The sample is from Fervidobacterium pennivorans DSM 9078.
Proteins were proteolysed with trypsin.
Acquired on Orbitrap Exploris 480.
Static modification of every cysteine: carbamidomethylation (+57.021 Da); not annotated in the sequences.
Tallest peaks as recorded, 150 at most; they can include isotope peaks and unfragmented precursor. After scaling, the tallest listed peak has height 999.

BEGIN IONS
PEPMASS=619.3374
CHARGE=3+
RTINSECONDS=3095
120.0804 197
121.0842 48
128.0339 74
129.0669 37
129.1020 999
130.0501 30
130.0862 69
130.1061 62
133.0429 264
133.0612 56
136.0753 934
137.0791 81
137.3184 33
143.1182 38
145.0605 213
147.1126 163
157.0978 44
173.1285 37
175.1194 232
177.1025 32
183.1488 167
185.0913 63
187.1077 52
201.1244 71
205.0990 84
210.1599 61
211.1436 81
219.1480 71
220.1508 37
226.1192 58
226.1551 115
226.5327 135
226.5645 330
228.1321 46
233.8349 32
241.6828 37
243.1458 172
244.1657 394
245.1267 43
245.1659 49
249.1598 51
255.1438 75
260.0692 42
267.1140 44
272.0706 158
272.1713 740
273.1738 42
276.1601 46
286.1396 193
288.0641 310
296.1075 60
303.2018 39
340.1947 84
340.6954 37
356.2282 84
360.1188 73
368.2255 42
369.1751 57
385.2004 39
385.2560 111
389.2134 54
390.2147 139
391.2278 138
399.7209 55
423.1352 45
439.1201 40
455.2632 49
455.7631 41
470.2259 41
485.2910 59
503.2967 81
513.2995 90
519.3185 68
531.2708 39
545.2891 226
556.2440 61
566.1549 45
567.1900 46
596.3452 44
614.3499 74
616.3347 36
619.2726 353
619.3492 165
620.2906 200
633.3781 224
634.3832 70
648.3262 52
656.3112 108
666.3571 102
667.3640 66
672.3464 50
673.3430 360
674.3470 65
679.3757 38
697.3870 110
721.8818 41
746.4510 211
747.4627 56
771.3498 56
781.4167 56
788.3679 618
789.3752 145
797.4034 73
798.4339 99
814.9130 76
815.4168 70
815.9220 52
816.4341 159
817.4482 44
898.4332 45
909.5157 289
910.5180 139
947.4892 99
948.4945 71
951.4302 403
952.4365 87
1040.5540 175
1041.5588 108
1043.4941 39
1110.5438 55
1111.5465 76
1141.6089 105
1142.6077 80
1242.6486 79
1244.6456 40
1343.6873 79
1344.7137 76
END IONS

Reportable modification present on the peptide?
None.

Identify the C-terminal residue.
Lysine, i.e. K.

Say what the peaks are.
120.0804 = immonium F, 121.0842 = immonium F iso1, 129.1020 = y1-H2O+, 130.0862 = y1-NH3+, 130.1061 = y1-H2O+ iso1, 136.0753 = immonium Y, 137.0791 = immonium Y iso1, 147.1126 = y1+, 210.1599 = b2-H2O+, 211.1436 = b2-NH3+, 226.1551 = y2-H2O+, 244.1657 = y2+, 286.1396 = int. VAD, 356.2282 = int. INK, 390.2147 = int. NKF, 391.2278 = y3+, 399.7209 = b8-H2O++, 455.2632 = y7++, 455.7631 = y7++ iso1, 503.2967 = int. INKF, 513.2995 = b5+, 519.3185 = y4+, 596.3452 = b6-H2O+, 614.3499 = b6+, 616.3347 = y5-NH3+, 633.3781 = y5+, 634.3832 = y5+ iso1, 672.3464 = y11++, 697.3870 = b7-H2O+, 721.8818 = y12++, 746.4510 = y6+, 798.4339 = b8-H2O+, 814.9130 = y14++, 815.4168 = y14++ iso1, 815.9220 = y14++ iso2, 816.4341 = b8+, 909.5157 = y7+, 910.5180 = y7+ iso1, 947.4892 = b9+, 948.4945 = b9+ iso1, 1040.5540 = y8+, 1041.5588 = y8+ iso1, 1110.5438 = b10+, 1141.6089 = y9+, 1142.6077 = y9+ iso1, 1242.6486 = y10+, 1343.6873 = y11+

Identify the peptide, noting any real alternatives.
1. KVADVTTTMYINKFPK [99%]

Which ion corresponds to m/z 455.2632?
m/z 455.2632 = y7++; the last 7 residues (YINKFPK), charge 2+.